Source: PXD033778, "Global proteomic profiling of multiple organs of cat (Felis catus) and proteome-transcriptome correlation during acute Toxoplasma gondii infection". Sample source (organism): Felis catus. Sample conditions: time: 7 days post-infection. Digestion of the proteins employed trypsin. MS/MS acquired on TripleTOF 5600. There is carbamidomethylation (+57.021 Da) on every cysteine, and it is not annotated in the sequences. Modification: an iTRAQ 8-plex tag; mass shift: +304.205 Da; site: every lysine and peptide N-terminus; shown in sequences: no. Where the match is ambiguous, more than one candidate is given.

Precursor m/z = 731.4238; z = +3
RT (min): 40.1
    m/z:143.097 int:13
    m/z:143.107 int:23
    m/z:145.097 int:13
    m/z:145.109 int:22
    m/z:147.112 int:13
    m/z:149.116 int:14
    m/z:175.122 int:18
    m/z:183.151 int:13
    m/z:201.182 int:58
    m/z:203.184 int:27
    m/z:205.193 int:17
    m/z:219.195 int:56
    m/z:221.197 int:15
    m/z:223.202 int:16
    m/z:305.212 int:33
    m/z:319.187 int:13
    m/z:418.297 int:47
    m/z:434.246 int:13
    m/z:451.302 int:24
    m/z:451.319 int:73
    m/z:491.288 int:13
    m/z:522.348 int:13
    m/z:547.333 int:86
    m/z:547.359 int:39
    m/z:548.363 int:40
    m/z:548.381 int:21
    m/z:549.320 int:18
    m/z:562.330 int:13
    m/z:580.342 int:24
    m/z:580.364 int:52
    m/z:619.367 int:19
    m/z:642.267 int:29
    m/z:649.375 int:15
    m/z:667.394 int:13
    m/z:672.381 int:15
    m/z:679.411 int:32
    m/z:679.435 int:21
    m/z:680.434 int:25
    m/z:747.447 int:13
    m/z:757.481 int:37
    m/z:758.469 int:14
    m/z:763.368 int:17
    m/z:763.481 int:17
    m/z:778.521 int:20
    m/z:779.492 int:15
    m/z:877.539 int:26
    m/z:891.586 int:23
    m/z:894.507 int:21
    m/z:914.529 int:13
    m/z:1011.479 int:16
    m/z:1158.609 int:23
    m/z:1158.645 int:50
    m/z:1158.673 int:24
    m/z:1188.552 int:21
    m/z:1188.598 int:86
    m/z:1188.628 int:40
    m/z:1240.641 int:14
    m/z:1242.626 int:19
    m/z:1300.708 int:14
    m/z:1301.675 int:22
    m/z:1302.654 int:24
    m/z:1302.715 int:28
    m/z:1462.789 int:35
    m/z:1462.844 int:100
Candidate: LEPISNDDLLVVEK
Confidence in the match: 0.99
Could also be: none
Modified residues: only the fixed ones
Chemical formula: C84[13C]14H166N22[15N]2O31
Precursor error: -3.0 ppm
Matched intensity: 29%
Backbone bonds with an ion: 8 of 13
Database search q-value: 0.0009
Protein's organism: Felis catus
Measured neutral mass: 2191.250 Da
Stretches of unproven order: P3-I4, S5-D8, L10-V11
Assigned peaks: 305.212 -> whole tag; 418.297 -> b1; 451.319 -> y1; 547.333 -> b2; 549.320 -> y12+++; 580.364 -> y2; 679.435 -> y3; 757.481 -> b4; 891.586 -> y5; 1188.598 -> b8; 1301.675 -> b9